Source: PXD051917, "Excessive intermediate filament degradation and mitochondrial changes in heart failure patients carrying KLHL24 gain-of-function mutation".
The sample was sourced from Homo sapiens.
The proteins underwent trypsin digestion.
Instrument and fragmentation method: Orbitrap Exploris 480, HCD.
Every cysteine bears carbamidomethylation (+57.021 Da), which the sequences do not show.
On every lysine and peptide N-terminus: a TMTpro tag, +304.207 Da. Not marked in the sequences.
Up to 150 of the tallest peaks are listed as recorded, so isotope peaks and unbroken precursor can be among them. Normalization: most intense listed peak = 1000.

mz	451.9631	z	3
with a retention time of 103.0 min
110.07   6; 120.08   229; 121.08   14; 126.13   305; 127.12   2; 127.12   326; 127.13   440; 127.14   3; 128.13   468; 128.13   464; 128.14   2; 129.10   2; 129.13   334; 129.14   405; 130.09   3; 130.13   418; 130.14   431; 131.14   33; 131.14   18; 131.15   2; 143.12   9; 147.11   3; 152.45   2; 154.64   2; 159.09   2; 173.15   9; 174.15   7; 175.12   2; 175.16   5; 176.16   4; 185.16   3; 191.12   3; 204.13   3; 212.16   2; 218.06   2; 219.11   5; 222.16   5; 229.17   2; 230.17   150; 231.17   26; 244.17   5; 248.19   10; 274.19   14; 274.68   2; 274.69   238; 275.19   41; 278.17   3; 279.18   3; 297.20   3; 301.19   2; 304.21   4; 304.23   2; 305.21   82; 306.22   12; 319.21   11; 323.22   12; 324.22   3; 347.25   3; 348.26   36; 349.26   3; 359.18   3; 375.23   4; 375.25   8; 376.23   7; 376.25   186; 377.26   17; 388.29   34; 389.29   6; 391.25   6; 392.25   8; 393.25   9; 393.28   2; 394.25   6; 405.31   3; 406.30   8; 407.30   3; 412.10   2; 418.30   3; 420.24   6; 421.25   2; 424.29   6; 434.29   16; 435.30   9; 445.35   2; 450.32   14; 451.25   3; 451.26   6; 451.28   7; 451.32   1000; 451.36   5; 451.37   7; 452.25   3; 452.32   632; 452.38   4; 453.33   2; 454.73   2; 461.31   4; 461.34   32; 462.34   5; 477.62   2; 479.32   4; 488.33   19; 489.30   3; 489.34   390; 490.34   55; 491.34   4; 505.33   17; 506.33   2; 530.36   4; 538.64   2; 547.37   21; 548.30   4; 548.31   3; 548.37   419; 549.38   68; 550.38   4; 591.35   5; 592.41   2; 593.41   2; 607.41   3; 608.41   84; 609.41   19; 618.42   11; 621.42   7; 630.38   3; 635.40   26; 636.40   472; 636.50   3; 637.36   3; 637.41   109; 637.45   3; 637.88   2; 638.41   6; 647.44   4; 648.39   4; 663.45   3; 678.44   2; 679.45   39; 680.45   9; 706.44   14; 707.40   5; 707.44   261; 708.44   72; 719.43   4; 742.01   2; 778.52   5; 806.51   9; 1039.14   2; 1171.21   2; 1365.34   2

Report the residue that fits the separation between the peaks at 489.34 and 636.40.
A difference of 147.06 is observed; it matches phenylalanine (F), residue mass 147.07.

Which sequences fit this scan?
ALFAVPK (confidence 0.95)

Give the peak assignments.
imm(F) 120.08, imm(F) isotope 121.08, reporter 126.13, reporter 127.12, reporter 127.12, reporter 127.13, reporter 127.14, reporter 128.13, reporter 128.13, reporter 128.14, reporter 129.13, reporter 129.14, reporter 130.13, reporter 130.14, reporter 131.14, reporter 131.14, reporter 131.15, int. FA-CO 191.12, int. FA 219.11, y2++ 274.69, y2++ isotope 275.19, cleaved tag 305.21, cleaved tag isotope 306.22, y3++ 324.22, a1 348.26, a1 isotope 349.26, b1 376.25, b1 isotope 377.26, y1-NH3 434.29, y1-NH3 isotope 435.30, a2 461.34, a2 isotope 462.34, b2 489.34, b2 isotope 490.34, b2 2nd isotope 491.34, y2-H2O 530.36, y2 548.37, y2 isotope 549.38, y2 2nd isotope 550.38, a3 608.41, a3 isotope 609.41, b3 636.40, b3 isotope 637.41, b3 2nd isotope 638.41, y3 647.44, a4 679.45, a4 isotope 680.45, b4 707.44, b4 isotope 708.44, a5 778.52, b5 806.51

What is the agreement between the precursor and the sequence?
By calculation the m/z is 451.9632, which means an error of -0.2 ppm.

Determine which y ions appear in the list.
y2 and y3.

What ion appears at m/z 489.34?
Ion b2 is the peak at m/z 489.34: the first 2 residues (AL), charge 1+.

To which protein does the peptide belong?
Cleavage and polyadenylation specificity factor subunit 5 (NUDT21, O43809), residues 183 to 189.